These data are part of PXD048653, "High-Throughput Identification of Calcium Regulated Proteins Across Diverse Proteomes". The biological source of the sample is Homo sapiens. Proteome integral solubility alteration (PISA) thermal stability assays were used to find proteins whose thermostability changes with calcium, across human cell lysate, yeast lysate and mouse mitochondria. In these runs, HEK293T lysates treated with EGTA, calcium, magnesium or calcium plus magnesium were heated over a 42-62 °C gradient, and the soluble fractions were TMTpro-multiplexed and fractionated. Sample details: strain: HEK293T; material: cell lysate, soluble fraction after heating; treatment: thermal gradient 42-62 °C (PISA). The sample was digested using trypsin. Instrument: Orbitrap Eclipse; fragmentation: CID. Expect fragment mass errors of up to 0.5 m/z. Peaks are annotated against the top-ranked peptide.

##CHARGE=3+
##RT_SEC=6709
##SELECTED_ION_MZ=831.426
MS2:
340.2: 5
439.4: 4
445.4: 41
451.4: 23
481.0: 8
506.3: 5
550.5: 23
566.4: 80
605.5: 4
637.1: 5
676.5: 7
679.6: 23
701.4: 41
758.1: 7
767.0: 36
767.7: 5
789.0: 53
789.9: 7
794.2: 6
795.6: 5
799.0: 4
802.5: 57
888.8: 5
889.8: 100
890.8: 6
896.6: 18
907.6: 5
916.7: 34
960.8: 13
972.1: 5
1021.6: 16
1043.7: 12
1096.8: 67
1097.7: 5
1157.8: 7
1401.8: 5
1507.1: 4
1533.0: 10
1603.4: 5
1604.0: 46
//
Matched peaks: 889.8: y5+ | 802.5: b12++ | 1604.0: b12+ | 445.4: y5++ | 701.4: b10++ | 767.0: b11++ | 550.5: y2+ | 679.6: y3+ | 451.4: y1+ | 896.6: b6+ | 1021.6: b16++ | 960.8: y6+ | 1043.7: b7+ | 1533.0: b11+ | 481.0: y6++ | 676.5: b4+ | 1157.8: b8+ | 758.1: b11-H2O++ | 890.8: y5+ isotope | 637.1: b9++ | 1401.8: b10+ | 972.1: b15++ | 907.6: b14++ | 799.0: y11++ | 605.5: b3+
Ranked matches:
  (+304.21)-ANDAGYFNDEMAPIEVK(+304.21) (confidence 99%)
Modifications: a TMTpro tag on the N-terminus and a TMTpro tag on K17 | Molecular formula: C98[13C]14H172N22[15N]4O35S | Theoretical neutral mass: 2491.2550 Da | Bond coverage: 12 of 16 | From protein: 3-ketoacyl-CoA thiolase, mitochondrial (ACAA2, P42765) | Residues: 193-209 | Protein's organism: Homo sapiens | Termini: one end was not made by the enzyme | Residues whose order the peaks leave open: A1-D3, G5-Y6, P13-I14